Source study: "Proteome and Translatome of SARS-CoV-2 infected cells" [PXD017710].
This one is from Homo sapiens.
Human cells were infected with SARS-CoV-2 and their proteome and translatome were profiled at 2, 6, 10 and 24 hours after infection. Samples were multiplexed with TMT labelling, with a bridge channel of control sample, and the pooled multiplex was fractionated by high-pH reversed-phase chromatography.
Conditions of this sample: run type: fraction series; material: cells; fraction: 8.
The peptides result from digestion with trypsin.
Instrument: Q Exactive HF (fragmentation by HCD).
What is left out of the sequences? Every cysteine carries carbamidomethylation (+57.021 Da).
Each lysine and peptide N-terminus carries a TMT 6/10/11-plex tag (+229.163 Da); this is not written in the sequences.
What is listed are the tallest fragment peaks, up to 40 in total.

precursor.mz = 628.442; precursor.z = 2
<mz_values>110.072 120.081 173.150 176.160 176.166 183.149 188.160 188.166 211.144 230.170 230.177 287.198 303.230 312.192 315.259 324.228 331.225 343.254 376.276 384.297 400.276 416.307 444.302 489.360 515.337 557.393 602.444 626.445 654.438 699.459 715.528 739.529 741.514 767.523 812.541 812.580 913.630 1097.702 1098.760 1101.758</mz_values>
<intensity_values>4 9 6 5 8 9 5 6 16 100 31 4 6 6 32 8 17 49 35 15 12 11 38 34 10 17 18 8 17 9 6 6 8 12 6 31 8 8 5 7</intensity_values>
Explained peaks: 376.276 y1, 489.360 y2, 602.444 y3, 715.528 y4, 812.580 y5, 913.630 y6, 343.254 b1, 444.302 b2, 654.438 b4, 767.523 b5, 315.259 a1, 416.307 a2, 626.445 a4, 739.529 a5, 183.149 PL-CO internal, 211.144 PL internal, 312.192 TPL internal, 324.228 PLI internal, 230.170 intact tag
First choice: LTPLILK (90%)
Molecular formula: C55[13C]8H112N10[15N]2O13; Calculated mass: 1254.8681 Da; Observed mass: 1254.869 Da; Residues whose order the peaks leave open: none